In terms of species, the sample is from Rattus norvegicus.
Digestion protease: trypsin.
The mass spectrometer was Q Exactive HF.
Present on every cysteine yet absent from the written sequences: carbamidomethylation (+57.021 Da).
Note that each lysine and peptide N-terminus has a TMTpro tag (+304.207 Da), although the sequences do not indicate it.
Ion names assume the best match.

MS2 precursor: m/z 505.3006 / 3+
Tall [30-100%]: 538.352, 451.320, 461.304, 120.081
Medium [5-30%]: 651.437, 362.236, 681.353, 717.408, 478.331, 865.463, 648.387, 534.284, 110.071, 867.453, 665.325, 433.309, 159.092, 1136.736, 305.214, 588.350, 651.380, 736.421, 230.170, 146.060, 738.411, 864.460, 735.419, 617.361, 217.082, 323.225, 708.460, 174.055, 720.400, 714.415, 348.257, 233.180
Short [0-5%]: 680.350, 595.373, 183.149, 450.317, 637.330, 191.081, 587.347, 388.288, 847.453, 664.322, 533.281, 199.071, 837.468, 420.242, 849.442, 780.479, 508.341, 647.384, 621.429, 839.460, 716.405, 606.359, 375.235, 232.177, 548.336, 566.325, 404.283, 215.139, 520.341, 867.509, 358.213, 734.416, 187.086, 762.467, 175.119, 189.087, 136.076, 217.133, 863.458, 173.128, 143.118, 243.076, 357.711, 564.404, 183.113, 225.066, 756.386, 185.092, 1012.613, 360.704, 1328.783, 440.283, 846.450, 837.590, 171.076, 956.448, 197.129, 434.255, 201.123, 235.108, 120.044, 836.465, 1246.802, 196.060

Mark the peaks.
538.352	y2
451.320	y1
461.304	b2
651.437	y3
362.236	b1
433.309	a2
159.092	imm(W)
305.214	cleaved tag
780.479	y4
647.384	b3
716.405	b4-H2O
520.341	y2-H2O
867.509	y5
734.416	b4
762.467	y4-H2O
863.458	b5
434.255	y5++

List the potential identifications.
GVWSELSK - near certain, 99%

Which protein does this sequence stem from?
Cytoplasmic dynein 1 heavy chain 1 (Dync1h1, P38650), residues 1329 to 1336 (shared; other genes: 1).